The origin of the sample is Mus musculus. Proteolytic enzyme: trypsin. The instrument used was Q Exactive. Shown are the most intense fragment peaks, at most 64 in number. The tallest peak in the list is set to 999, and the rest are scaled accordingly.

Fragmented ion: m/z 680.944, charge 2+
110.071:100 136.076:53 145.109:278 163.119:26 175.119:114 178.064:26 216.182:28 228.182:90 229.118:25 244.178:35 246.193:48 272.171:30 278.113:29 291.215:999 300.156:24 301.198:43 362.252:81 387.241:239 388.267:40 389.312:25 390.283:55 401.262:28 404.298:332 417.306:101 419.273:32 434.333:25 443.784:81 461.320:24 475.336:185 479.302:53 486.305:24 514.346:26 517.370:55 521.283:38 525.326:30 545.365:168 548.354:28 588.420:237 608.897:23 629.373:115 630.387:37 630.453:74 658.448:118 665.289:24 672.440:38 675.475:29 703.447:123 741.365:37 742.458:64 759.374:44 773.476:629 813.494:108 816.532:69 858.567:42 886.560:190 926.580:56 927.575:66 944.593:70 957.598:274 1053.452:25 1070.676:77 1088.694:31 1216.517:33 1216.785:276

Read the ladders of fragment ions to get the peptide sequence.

The 2+ precursor ion, m/z 680.944, has neutral mass 1359.873 Da.

y series, reading in from the C-terminus, initial value water plus a proton (19.018):
y1 291.215: +272.197 = K(+144.10)
y2 404.298: +113.083 = L/I
y3 475.336: +71.038 = A
y4 588.420: +113.084 = L/I
y5 703.447: +115.027 = D
y6 816.532: +113.085 = L/I
y7 944.593: +128.061 = Q
From the last y ion to the intact peptide (MH+): 416.29 = K(+144.10) with the terminal +144.10

b ladder as read from the N-terminus, with a proton (1.007) as the base:
b1 417.306: +416.299 = K(+144.10) with the terminal +144.10
b2 545.365: +128.059 = Q
b3 658.448: +113.083 = L/I
b4 773.476: +115.028 = D
b5 886.560: +113.084 = L/I
b6 957.598: +71.038 = A
b7 1070.676: +113.078 = L/I
Subtracting water and the last b ion from MH+: 272.19 = K(+144.10)

Sequence matched: [+144.1021]-K[+144.1021]QIDLAIK[+144.1021] (theoretical mass 1359.882 Da). The masses do not tell L from I, so that choice is not read from the ladders.

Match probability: 90%
Peak identities:
145.109 intact tag
229.118 internal ID
291.215 y1
300.156 internal DLA
387.241 b4++
389.312 a1
404.298 y2
417.306 b1
443.784 b5++
475.336 y3
479.302 b6++
517.370 a2
545.365 b2
588.420 y4
630.453 a3
658.448 b3
672.440 precursor-NH3++
703.447 y5
773.476 b4
816.532 y6
858.567 a5
886.560 b5
926.580 y7-H2O
927.575 y7-H2O isotope
944.593 y7
957.598 b6
1070.676 b7